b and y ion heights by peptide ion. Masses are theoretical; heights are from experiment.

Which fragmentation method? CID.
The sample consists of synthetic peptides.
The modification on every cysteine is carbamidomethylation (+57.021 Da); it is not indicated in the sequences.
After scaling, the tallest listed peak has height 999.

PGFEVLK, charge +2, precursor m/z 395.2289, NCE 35
147.113[290] = y1
155.081[170] = b2
244.658[20] = y4^2+
260.197[130] = y2
302.150[90] = b3
318.192[130] = y5^2+
346.703[30] = y6^2+
359.265[240] = y3
431.193[270] = b4
488.308[130] = y4
530.261[290] = b5
635.376[480] = y5
643.345[290] = b6
692.398[999] = y6

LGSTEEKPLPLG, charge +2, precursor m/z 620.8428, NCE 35
189.123[15] = y2
258.145[45] = b3
286.176[439] = y3
312.708[30] = y6^2+
359.193[61] = b4
373.190[30] = b7^2+
377.229[30] = y7^2+
399.260[45] = y4
421.716[30] = b8^2+
441.750[30] = y8^2+
478.258[45] = b9^2+
488.235[151] = b5
492.274[61] = y9^2+
496.313[136] = y5
526.785[772] = b10^2+
535.790[182] = y10^2+
564.301[182] = y11^2+
583.327[696] = b11^2+
624.408[15] = y6
745.373[151] = b7
753.451[379] = y7
842.425[91] = b8
882.493[212] = y8
955.509[999] = b9
983.541[91] = y9
1052.562[121] = b10
1070.573[76] = y10
1127.594[45] = y11

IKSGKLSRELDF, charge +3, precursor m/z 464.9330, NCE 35
166.086[60] = y1
242.186[40] = b2
281.113[20] = y2
386.240[20] = b4
394.197[20] = y3
435.780[30] = b8^2+
440.232[30] = y7^2+
500.301[20] = b9^2+
504.280[10] = y8^2+
514.335[30] = b5
532.790[50] = y9^2+
556.843[70] = b10^2+
576.306[999] = y10^2+
614.356[440] = b11^2+
627.419[10] = b6
640.354[300] = y11^2+
766.373[30] = y6
879.457[20] = y7